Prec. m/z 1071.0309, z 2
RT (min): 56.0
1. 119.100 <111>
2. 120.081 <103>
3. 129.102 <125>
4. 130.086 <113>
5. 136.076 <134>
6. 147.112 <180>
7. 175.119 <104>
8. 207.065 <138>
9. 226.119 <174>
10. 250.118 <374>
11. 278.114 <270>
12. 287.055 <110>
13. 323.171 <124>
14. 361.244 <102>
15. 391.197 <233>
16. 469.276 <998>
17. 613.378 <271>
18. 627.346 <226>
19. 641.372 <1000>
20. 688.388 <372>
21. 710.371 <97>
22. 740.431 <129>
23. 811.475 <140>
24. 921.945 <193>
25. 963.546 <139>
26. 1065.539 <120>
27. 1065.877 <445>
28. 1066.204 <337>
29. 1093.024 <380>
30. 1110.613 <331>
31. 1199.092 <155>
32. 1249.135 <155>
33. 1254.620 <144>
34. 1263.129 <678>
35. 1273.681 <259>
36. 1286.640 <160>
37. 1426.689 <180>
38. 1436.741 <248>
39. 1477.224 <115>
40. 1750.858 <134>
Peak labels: 129.10 = y1-H2O | 130.09 = y1-NH3 | 136.08 = immonium Y | 147.11 = y1 | 250.12 = a2 | 278.11 = b2 | 323.17 = int(PPQ) | 391.20 = b3 | 469.28 = y4 | 627.35 = y6 | 740.43 = y7 | 1110.61 = y11 | 1273.68 = y12 | 1436.74 = y13 | 1750.86 = y16
Proposed sequence: NYLDAQYYGEIAIGTPPQK
Chance of being right: 0.99
Modified residues: none; Chemical formula: C98H145N23O31; Theoretical neutral mass: 2140.0477 Da; Bond coverage: 9 of 18; Measured neutral mass: 2140.047 Da

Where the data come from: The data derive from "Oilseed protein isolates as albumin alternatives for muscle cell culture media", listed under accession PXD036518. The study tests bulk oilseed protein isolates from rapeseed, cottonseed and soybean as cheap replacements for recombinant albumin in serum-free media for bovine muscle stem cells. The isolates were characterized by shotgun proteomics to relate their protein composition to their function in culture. Conditions of this sample: organism: Brassica napus; material: rapeseed protein isolate; extract: alkaline extraction, acid precipitation, soluble at pH 7.2, ultrafiltration 3 kDa. Digestion: trypsin. Fragment spectra were generated by HCD and measured on Orbitrap Exploris 480.